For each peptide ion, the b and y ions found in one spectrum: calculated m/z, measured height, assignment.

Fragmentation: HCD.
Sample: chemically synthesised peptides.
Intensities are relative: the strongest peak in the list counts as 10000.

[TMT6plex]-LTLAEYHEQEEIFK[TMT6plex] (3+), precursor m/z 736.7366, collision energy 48
- (343.254, 4900) "b(1)"
- (376.276, 4199) "y(1)"
- (444.302, 7202) "b(2)"
- (523.344, 3201) "y(2)"
- (529.298, 300) "b(7)²⁺"
- (557.386, 7002) "b(3)"
- (593.819, 300) "b(8)²⁺"
- (628.423, 8599) "b(4)"
- (636.428, 800) "y(3)"
- (757.466, 10000) "b(5)"
- (765.471, 400) "y(4)"
- (894.513, 400) "y(5)"
- (920.529, 1801) "b(6)"

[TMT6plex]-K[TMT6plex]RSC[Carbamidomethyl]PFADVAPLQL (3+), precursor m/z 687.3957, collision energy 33
- (132.102, 300) "y(1)"
- (260.160, 1100) "y(2)"
- (373.245, 100) "y(3)"
- (470.297, 1000) "y(4)"
- (541.334, 100) "y(5)"
- (653.379, 300) "b(7)²⁺"
- (710.892, 6299) "b(8)²⁺"
- (760.426, 3899) "b(9)²⁺"
- (795.945, 10000) "b(10)²⁺"
- (844.471, 900) "b(11)²⁺"
- (901.013, 1700) "b(12)²⁺"
- (965.043, 200) "b(13)²⁺"

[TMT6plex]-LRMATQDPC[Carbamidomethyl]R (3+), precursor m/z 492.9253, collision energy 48
- (175.119, 5498) "y(1)"
- (216.605, 300) "y(3)²⁺"
- (250.181, 1700) "b(2)²⁺"
- (315.702, 200) "b(3)²⁺"
- (335.150, 1000) "y(2)"
- (343.254, 1300) "b(1)"
- (351.220, 200) "b(4)²⁺"
- (401.744, 500) "b(5)²⁺"
- (432.202, 10000) "y(3)"
- (465.773, 1000) "b(6)²⁺"
- (499.355, 200) "b(2)"
- (523.287, 1899) "b(7)²⁺"
- (547.229, 200) "y(4)"
- (630.396, 100) "b(3)"
- (675.288, 200) "y(5)"
- (802.481, 200) "b(5)"
- (847.373, 100) "y(7)"
- (978.413, 100) "y(8)"

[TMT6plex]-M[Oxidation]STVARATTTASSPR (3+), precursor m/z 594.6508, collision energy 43
- (175.119, 5469) "y(1)"
- (272.172, 3467) "y(2)"
- (359.204, 1466) "y(3)"
- (377.206, 667) "b(1)"
- (446.236, 3066) "y(4)"
- (517.273, 3999) "y(5)"
- (524.281, 1067) "y(10)²⁺"
- (559.799, 933) "y(11)²⁺"
- (565.285, 1466) "b(3)"
- (582.816, 267) "b(9)²⁺"
- (609.333, 5469) "y(12)²⁺"
- (618.321, 5200) "y(6)"
- (633.340, 667) "b(10)²⁺"
- (659.857, 10000) "y(13)²⁺"
- (664.354, 2000) "b(4)"
- (668.858, 533) "b(11)²⁺"
- (703.373, 8135) "y(14)²⁺"
- (712.374, 800) "b(12)²⁺"
- (719.368, 4934) "y(7)"
- (735.391, 533) "b(5)"
- (755.890, 400) "b(13)²⁺"
- (820.416, 3601) "y(8)"
- (891.453, 5068) "y(9)"

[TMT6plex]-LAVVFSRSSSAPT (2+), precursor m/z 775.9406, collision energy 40
- (120.066, 200) "y(1)"
- (217.118, 9702) "y(2)"
- (288.155, 600) "y(3)"
- (343.254, 8799) "b(1)"
- (375.187, 200) "y(4)"
- (414.291, 10000) "b(2)"
- (501.819, 1400) "b(7)²⁺"
- (513.360, 8301) "b(3)"
- (545.335, 300) "b(8)²⁺"
- (588.851, 400) "b(9)²⁺"
- (612.428, 8701) "b(4)"
- (632.367, 1600) "b(10)²⁺"
- (667.885, 1100) "b(11)²⁺"
- (705.353, 500) "y(7)"
- (716.411, 300) "b(12)²⁺"
- (759.497, 3201) "b(5)"
- (792.385, 900) "y(8)"
- (846.529, 1100) "b(6)"
- (939.453, 1200) "y(9)"
- (1038.521, 1600) "y(10)"
- (1137.590, 1400) "y(11)"
- (1208.627, 3101) "y(12)"
- (1263.726, 300) "b(10)"
- (1334.763, 800) "b(11)"

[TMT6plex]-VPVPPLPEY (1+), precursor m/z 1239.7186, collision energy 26
- (329.239, 1100) "b(1)"
- (408.177, 200) "y(3)"
- (426.291, 100) "b(2)"
- (525.360, 3899) "b(3)"
- (622.413, 200) "b(4)"
- (715.366, 10000) "y(6)"
- (832.549, 2400) "b(6)"
- (911.487, 3701) "y(8)"
- (1058.645, 500) "b(8)"

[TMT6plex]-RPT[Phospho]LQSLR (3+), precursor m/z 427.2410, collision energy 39
- (175.119, 10000) "y(1)"
- (193.639, 3201) "b(1)²⁺"
- (242.166, 1600) "b(2)²⁺"
- (288.203, 1600) "y(2)"
- (332.673, 500) "b(3)²⁺"
- (375.235, 7598) "y(3)"
- (386.271, 1200) "b(1)"
- (453.244, 500) "b(5)²⁺"
- (483.324, 300) "b(2)"
- (496.760, 200) "b(6)²⁺"
- (503.294, 8901) "y(4)"
- (616.378, 4299) "y(5)"

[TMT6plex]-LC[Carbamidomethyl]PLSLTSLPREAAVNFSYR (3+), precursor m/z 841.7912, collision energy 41
- (175.119, 9199) "y(1)"
- (338.182, 1000) "y(2)"
- (343.254, 10000) "b(1)"
- (425.214, 900) "y(3)"
- (503.285, 9102) "b(2)"
- (572.283, 800) "y(4)"
- (600.338, 1000) "b(3)"
- (655.336, 1400) "y(11)²⁺"
- (686.326, 900) "y(5)"
- (713.422, 3899) "b(4)"
- (755.394, 1100) "y(13)²⁺"
- (800.454, 5000) "b(5)"
- (834.471, 800) "b(13)²⁺"
- (862.460, 1100) "y(15)²⁺"
- (869.990, 2200) "b(14)²⁺"
- (905.976, 1200) "y(16)²⁺"
- (913.538, 800) "b(6)"
- (927.468, 2500) "y(8)"
- (976.545, 2500) "b(16)²⁺"
- (1011.044, 2400) "y(18)²⁺"
- (1014.586, 1000) "b(7)"
- (1056.511, 1801) "y(9)"
- (1091.060, 2000) "y(19)²⁺"
- (1101.618, 700) "b(8)"
- (1175.127, 900) "b(19)²⁺"

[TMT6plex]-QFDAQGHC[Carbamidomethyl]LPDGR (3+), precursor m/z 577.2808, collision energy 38
- (120.081, 300) "imm F"
- (175.119, 600) "y(1)"
- (232.140, 10000) "y(2)"
- (347.167, 400) "y(3)"
- (358.229, 1300) "b(1)"
- (427.701, 900) "y(7)²⁺"
- (444.220, 2600) "y(4)"
- (456.211, 300) "y(8)²⁺"
- (505.297, 500) "b(2)"
- (507.254, 1300) "b(7)²⁺"
- (555.759, 200) "y(10)²⁺"
- (557.304, 1400) "y(5)"
- (587.269, 800) "b(8)²⁺"
- (620.324, 2600) "b(3)"
- (643.811, 200) "b(9)²⁺"
- (691.361, 900) "b(4)"
- (717.335, 2000) "y(6)"
- (749.851, 100) "b(11)²⁺"
- (819.420, 900) "b(5)"
- (854.394, 300) "y(7)"
- (876.441, 1600) "b(6)"
- (911.415, 500) "y(8)"

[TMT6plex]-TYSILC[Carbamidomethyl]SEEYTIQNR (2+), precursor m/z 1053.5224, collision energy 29
- (175.119, 4500) "y(1)"
- (331.218, 5801) "b(1)"
- (417.220, 1801) "y(3)"
- (494.281, 4500) "b(2)"
- (581.313, 5400) "b(3)"
- (631.352, 2000) "y(5)"
- (694.397, 6401) "b(4)"
- (794.416, 4299) "y(6)"
- (807.481, 10000) "b(5)"
- (923.458, 4099) "y(7)"
- (967.512, 2200) "b(6)"
- (1139.533, 5801) "y(9)"
- (1299.563, 7300) "y(10)"
- (1312.629, 3701) "b(9)"
- (1412.647, 8901) "y(11)"
- (1576.740, 1300) "b(11)"
- (1612.764, 4800) "y(13)"
- (1775.827, 2100) "y(14)"

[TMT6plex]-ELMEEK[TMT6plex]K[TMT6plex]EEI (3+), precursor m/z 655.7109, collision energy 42
- (132.102, 200) "y(1)"
- (359.213, 10000) "b(1)"
- (472.297, 4700) "b(2)"
- (552.855, 1300) "y(5)²⁺"
- (603.337, 2800) "b(3)"
- (609.844, 800) "b(6)²⁺"
- (617.376, 1100) "y(6)²⁺"
- (681.898, 500) "y(7)²⁺"
- (732.380, 2000) "b(4)"
- (747.445, 2600) "y(4)"
- (803.960, 1400) "y(9)²⁺"
- (861.423, 1600) "b(5)"
- (1233.745, 200) "y(6)"
- (1362.788, 300) "y(7)"
- (1493.829, 200) "y(8)"

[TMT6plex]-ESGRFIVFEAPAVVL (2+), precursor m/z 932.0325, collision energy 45
- (132.102, 400) "y(1)"
- (231.170, 1100) "y(2)"
- (359.213, 2100) "b(1)"
- (503.266, 800) "b(3)"
- (509.798, 2700) "b(7)²⁺"
- (583.332, 3101) "b(8)²⁺"
- (647.853, 10000) "b(9)²⁺"
- (659.367, 1200) "b(4)"
- (683.372, 3000) "b(10)²⁺"
- (731.898, 1500) "b(11)²⁺"
- (767.417, 400) "b(12)²⁺"
- (806.436, 500) "b(5)"
- (919.520, 600) "b(6)"
- (1018.588, 800) "b(7)"
- (1165.657, 700) "b(8)"
- (1294.699, 2300) "b(9)"
- (1365.736, 500) "b(10)"

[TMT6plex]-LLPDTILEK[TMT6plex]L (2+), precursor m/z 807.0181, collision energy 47
- (343.254, 10000) "b(1)"
- (456.338, 3101) "b(2)"
- (489.360, 1600) "y(2)"
- (618.402, 1200) "y(3)"
- (668.418, 1400) "b(4)"
- (731.486, 1000) "y(4)"
- (741.471, 300) "b(9)²⁺"
- (769.466, 600) "b(5)"
- (844.570, 300) "y(5)"
- (945.618, 400) "y(6)"
- (1157.698, 300) "y(8)"

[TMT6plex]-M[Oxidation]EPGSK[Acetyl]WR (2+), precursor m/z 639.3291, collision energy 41
- (175.119, 6802) "y(1)"
- (361.198, 900) "y(2)"
- (377.206, 600) "b(1)"
- (386.709, 200) "y(6)²⁺"
- (506.248, 700) "b(2)"
- (531.304, 1000) "y(3)"
- (618.336, 500) "y(4)"
- (660.322, 100) "b(4)"
- (675.357, 500) "y(5)"
- (747.354, 300) "b(5)"
- (772.410, 10000) "y(6)"
- (901.453, 2000) "y(7)"
- (917.460, 300) "b(6)"
- (1103.539, 200) "b(7)"